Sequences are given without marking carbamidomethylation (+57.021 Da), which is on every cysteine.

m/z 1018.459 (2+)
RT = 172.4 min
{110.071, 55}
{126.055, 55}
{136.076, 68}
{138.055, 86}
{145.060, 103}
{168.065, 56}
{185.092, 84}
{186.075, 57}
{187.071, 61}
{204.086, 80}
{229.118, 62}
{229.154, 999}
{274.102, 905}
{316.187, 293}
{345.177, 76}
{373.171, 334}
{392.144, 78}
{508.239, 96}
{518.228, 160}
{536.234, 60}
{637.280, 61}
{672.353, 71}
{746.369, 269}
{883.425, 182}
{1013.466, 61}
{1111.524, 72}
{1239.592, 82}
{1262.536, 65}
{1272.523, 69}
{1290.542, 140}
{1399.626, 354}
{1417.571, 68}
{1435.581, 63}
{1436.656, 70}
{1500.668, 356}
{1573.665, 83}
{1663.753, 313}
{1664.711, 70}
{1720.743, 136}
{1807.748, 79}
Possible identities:
1. SGEVYTCQVEHPSVM[+15.9949]SPL | high
Formula: C86H134N22O31S2
Theoretical neutral mass: 2034.9027 Da
Matched intensity: 87%
Bonds covered: 12 of 17
Observed mass: 2034.903 Da
Matched peaks: [(110.071, "immonium H"), (136.076, "immonium Y"), (145.060, "b2"), (185.092, "int(PS)"), (187.071, "int(GE)"), (229.118, "int(EV)"), (229.154, "y2"), (274.102, "b3"), (316.187, "y3"), (345.177, "a4"), (373.171, "b4"), (508.239, "a5"), (518.228, "b5-H2O"), (536.234, "b5"), (637.280, "b6"), (746.369, "y7"), (883.425, "y8"), (1111.524, "y10"), (1239.592, "y11"), (1262.536, "a11"), (1272.523, "b11-H2O"), (1290.542, "b11"), (1399.626, "y12"), (1500.668, "y13"), (1573.665, "b14"), (1663.753, "y14"), (1720.743, "b15"), (1807.748, "b16")]

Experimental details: The sample was sourced from Homo sapiens. Recorded for this sample: fraction: 03. Precursor fragmentation: HCD.